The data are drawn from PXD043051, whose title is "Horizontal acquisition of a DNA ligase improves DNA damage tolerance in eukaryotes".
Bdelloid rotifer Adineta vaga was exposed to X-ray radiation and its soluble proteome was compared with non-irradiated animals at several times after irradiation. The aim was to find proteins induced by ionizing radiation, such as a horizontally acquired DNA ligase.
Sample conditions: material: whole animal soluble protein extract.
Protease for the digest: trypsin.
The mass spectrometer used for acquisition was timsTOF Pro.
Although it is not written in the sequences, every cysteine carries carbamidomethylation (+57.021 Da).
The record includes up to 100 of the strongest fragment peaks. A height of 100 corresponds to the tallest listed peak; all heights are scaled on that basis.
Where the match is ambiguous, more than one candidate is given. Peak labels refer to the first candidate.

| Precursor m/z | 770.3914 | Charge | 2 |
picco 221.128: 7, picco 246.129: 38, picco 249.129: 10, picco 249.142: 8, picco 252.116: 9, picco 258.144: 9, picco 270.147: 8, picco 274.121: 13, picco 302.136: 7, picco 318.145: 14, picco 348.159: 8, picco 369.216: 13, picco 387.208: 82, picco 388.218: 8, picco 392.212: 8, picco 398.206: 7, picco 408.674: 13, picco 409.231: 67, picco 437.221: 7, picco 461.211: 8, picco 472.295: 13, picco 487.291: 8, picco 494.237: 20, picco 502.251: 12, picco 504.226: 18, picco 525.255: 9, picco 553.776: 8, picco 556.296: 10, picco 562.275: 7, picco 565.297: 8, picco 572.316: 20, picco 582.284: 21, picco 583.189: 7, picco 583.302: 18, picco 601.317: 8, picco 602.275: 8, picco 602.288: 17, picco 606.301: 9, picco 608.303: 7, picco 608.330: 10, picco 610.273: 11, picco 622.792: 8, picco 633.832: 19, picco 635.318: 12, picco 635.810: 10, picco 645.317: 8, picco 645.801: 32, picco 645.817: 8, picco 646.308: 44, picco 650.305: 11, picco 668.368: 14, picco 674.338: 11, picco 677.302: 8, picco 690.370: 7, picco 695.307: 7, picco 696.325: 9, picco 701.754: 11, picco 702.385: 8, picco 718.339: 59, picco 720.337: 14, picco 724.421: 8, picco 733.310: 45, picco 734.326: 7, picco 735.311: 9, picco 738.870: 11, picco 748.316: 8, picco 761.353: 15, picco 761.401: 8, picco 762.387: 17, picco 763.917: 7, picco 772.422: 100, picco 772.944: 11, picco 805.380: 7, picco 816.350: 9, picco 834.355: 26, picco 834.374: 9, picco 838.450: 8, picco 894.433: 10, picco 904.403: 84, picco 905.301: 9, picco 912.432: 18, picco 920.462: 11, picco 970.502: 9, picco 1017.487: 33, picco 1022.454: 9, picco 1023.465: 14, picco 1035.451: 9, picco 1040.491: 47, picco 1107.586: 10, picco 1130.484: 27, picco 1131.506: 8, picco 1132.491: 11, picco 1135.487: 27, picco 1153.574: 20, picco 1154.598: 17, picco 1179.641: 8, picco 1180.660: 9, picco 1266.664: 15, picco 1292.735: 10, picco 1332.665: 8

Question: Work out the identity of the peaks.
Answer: 668.368: y5 | 912.432: y7 | 1040.491: y8 | 1153.574: y9 | 1266.664: y10 | 633.832: y10++ | 690.370: y11++ | 274.121: b2 | 387.208: b3 | 258.144: y2-H2O | 894.433: y7-H2O | 1023.465: y8-NH3 | 246.129: a2

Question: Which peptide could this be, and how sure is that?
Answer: CLLIQEDKTYEK
Confidence: 99%